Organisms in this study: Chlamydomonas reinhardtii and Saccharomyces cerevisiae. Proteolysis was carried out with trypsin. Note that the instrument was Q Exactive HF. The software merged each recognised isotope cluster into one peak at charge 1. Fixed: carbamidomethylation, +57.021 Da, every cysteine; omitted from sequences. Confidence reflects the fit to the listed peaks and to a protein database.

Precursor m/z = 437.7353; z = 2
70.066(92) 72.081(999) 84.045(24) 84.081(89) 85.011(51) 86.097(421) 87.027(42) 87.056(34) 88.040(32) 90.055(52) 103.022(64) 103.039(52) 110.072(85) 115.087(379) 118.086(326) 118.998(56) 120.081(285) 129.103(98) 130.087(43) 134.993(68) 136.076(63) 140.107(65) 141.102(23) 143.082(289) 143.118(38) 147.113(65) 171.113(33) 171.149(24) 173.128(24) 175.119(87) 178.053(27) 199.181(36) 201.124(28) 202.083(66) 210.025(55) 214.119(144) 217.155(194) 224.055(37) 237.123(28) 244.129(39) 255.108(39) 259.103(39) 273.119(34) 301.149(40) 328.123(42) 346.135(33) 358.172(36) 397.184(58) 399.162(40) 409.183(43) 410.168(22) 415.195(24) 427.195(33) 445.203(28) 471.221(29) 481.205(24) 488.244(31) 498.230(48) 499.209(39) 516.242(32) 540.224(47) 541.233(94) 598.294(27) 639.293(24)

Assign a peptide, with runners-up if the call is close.
(carb)-VASNSGVVV
How sure: very likely

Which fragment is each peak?
118.086 = y1 +V; 217.155 = y2 +V; 143.082 = b1 +(carb)-V; 214.119 = b2 +A; 301.149 = b3 +S; 415.195 = b4 +N; 397.184 = b4-H2O; 541.233 = b6-H2O; 115.087 = a1; 202.083 = internal-SN; 244.129 = internal-SGV; 255.108 = internal-ASN-H2O; 259.103 = internal-NSG; 273.119 = internal-ASN; 346.135 = internal-SNSG; 358.172 = internal-NSGV; 72.081 = imm(V); 87.056 = imm(N)

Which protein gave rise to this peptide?
Large ribosomal subunit protein uL14A (RPL23A, P0CX41, Saccharomyces cerevisiae), residues 129 to 137.

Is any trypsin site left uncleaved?
No missed sites.

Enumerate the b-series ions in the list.
b1, b2, b3 and b4.

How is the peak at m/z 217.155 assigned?
The m/z 217.155 peak is y2, meaning the last 2 residues (VV), charge 1+.